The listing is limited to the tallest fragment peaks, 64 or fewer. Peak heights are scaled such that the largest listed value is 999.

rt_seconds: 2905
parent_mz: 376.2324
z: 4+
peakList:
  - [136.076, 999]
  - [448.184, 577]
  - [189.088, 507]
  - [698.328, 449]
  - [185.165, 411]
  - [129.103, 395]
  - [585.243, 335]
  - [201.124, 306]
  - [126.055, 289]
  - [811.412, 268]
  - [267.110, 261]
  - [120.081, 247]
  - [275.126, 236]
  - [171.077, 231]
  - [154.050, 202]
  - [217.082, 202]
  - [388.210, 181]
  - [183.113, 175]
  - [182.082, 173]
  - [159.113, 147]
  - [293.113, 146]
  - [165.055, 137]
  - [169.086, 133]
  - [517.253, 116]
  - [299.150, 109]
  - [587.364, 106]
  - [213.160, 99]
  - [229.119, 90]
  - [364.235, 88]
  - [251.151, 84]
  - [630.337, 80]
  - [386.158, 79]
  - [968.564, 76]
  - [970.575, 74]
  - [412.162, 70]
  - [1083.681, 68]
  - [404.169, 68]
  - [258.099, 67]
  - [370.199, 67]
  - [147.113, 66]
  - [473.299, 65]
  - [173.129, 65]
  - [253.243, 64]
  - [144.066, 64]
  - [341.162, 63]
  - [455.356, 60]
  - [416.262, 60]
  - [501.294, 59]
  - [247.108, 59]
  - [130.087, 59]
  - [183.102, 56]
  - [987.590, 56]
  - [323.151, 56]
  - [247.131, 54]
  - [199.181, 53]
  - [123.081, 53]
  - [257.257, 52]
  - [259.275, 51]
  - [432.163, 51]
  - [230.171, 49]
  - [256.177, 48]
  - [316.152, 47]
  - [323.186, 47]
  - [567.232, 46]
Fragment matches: [(120.081, "b2-NH3^2+"), (136.076, "immonium Y"), (256.177, "b2"), (416.262, "y3"), (970.575, "b8-NH3"), (987.590, "b8"), (1083.681, "y9")]
Putative peptide: RVYNGRLKVQRL
Chance of being right: 0.90
Chemical formula: C66H116N24O16
Theoretical neutral mass: 1500.9001 Da
Share of listed intensity explained: 16%
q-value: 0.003
Observed mass: 1500.900 Da
Residues the ladder does not order: R1-V2, N4-K8, Q10-L12
Probable co-eluting peptide: SEVILHHEY [z=3] - y1 182.082, b2 217.082, b3 316.152, y3 448.184, y4 585.243, y5 698.328, y6 811.412

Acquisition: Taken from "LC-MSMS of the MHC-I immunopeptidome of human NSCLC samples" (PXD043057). This one is from Homo sapiens. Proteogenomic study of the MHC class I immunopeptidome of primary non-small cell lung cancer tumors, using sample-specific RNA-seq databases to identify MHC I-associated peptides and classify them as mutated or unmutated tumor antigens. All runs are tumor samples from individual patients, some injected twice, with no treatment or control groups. Sample conditions: material: lung tumor tissue; clinical group: non-small cell lung carcinoma; extract: MHC class I immunoprecipitation (W6/32), eluted peptides. Proteolytic digestion was not part of the sample preparation. Acquisition was done on orbitrap.